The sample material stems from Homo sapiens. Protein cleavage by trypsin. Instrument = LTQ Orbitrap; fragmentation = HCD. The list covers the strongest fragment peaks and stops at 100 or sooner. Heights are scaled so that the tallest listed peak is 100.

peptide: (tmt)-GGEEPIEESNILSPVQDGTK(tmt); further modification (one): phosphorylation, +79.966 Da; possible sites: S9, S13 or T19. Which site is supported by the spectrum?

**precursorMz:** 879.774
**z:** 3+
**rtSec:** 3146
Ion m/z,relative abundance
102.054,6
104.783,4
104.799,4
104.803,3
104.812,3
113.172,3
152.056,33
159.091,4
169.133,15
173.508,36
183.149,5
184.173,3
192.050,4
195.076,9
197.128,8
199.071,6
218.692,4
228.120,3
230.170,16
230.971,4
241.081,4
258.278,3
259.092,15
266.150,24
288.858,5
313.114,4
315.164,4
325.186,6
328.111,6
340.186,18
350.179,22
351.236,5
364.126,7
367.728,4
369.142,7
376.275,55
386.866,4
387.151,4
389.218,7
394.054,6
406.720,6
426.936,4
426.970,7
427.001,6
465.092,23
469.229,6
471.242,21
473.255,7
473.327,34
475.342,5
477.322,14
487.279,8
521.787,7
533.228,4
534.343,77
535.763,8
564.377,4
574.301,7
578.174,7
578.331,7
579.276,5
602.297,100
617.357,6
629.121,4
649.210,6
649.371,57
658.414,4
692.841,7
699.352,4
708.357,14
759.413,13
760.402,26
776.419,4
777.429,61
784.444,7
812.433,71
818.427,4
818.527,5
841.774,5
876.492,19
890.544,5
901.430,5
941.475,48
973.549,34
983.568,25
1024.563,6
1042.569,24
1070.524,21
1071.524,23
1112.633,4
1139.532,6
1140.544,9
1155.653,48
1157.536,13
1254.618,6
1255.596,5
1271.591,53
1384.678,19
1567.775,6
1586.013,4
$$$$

Site = S13; peptide = (tmt)-GGEEPIEESNILS(ph)PVQDGTK(tmt). The modification must be on S13, not on S9, to fit y8 at 1140.544, b10 at 1271.591 and b11 at 1384.678. Agreement with y3 at 534.343, y4 at 649.371 and y5 at 777.429 is found for S13 but not for T19.

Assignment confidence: 99%
Interpreted peaks: E immonium 102.05 | internal-PV-CO 169.13 | internal-PV 197.13 | whole tag 230.17 | internal-EE-H2O 241.08 | internal-EE 259.09 | internal-SNI 315.16 | y4++ 325.19 | internal-EPI 340.19 | internal-S(ph)PV 364.13 | y1 376.28 | y5++ 389.22 | internal-EEPI 469.23 | b3 473.26 | y2 477.32 | y7++ 487.28 | y8-H3PO4++ 521.79 | y3 534.34 | a4 574.30 | y9-H3PO4++ 578.33 | b4 602.30 | y4 649.37 | b5 699.35 | y5-H2O 759.41 | y5-NH3 760.40 | y5 777.43 | b6 812.43 | y6 876.49 | b7 941.48 | y7 973.55 | y8-H3PO4 1042.57 | b8 1070.52 | b8 isotope 1071.52 | b9-H2O 1139.53 | y8 1140.54 | y9-H3PO4 1155.65 | b10 1271.59 | b11 1384.68